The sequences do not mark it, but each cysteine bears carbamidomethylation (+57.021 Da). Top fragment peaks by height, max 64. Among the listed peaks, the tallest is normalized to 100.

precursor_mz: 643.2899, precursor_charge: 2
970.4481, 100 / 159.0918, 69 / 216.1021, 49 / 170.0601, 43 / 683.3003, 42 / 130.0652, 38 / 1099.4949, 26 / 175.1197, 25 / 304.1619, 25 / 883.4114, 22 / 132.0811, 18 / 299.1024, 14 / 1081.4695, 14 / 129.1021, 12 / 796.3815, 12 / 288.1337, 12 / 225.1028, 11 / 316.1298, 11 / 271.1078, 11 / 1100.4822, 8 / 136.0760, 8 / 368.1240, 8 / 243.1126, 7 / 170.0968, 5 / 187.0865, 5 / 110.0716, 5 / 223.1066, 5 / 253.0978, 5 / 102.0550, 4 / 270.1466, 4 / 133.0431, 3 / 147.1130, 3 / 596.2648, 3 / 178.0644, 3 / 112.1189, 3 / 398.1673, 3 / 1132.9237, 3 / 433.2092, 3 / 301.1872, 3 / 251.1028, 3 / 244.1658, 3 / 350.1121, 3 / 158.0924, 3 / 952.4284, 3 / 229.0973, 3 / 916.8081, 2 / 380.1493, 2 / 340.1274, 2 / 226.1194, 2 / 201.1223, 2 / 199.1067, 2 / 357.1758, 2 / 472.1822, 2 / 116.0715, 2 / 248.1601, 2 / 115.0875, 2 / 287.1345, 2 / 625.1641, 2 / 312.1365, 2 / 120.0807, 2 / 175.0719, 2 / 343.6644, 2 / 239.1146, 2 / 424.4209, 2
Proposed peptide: WESSISYEER
Estimated probability: 99%
Not ruled out: nothing close
Mods: none | Formula: C56H80N14O21 | Monoisotopic mass: 1284.5622 Da | Mass error: +2.3 ppm | From protein: DUF2764 family protein (TPE_1504, S6A8K7) | Neutral mass: 1284.565 Da | Residues whose order the peaks leave open: none
Identified fragments:
| m/z | ion |
|---|---|
| 102.0550 | Imm-E |
| 136.0760 | Imm-Y |
| 158.0924 | y1-NH3 |
| 159.0918 | Imm-W |
| 175.0719 | internal-SS |
| 175.1197 | y1 |
| 201.1223 | internal-SI |
| 223.1066 | internal-SY-CO |
| 251.1028 | internal-SY |
| 287.1345 | y2-NH3 |
| 288.1337 | a2 |
| 304.1619 | y2 |
| 316.1298 | b2 |
| 433.2092 | y3 |
| 472.1822 | b4-H2O |
| 596.2648 | y4 |
| 683.3003 | y5 |
| 796.3815 | y6 |
| 883.4114 | y7 |
| 952.4284 | y8-H2O |
| 970.4481 | y8 |
| 1081.4695 | y9-H2O |
| 1099.4949 | y9 |

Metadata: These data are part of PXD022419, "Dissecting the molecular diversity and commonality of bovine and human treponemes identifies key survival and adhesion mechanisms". Sample details: organism: Treponema pedis; material: cell pellet. Proteolysis: trypsin. MS used: Q Exactive.